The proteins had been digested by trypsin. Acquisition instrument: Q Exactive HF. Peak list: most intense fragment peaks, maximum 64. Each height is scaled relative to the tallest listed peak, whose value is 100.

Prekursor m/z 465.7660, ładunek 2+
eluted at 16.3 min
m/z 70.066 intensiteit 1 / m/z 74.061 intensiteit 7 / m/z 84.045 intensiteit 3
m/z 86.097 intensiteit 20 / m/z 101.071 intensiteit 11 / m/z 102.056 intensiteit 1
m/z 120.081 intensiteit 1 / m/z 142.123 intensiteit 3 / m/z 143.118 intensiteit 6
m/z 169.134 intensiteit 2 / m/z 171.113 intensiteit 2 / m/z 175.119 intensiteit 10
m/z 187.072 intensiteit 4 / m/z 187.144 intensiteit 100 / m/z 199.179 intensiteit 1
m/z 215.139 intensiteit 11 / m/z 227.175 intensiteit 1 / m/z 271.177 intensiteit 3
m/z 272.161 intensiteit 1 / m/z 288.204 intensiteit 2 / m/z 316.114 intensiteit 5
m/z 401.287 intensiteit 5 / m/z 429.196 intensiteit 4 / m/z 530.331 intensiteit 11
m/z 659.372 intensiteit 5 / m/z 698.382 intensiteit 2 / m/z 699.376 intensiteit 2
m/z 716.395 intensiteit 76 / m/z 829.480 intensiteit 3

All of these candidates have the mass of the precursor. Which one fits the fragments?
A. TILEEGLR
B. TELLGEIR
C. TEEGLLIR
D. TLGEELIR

D
Matching b and y ions: 5 for A, 3 for B, 4 for C and 9 for D.

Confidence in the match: very high
Explained peaks: 175.119 y1, 288.204 y2, 401.287 y3, 530.331 y4, 659.372 y5, 716.395 y6, 829.480 y7, 215.139 b2, 272.161 b3, 271.177 y2-NH3, 698.382 y6-H2O, 74.061 a1, 187.144 a2, 143.118 int(LG-CO), 171.113 int(LG), 187.072 int(GE), 199.179 int(LI-CO), 227.175 int(LI), 316.114 int(GEE), 429.196 int(LGEE), 84.045 imm E-H2O, 86.097 imm L/I, 102.056 imm E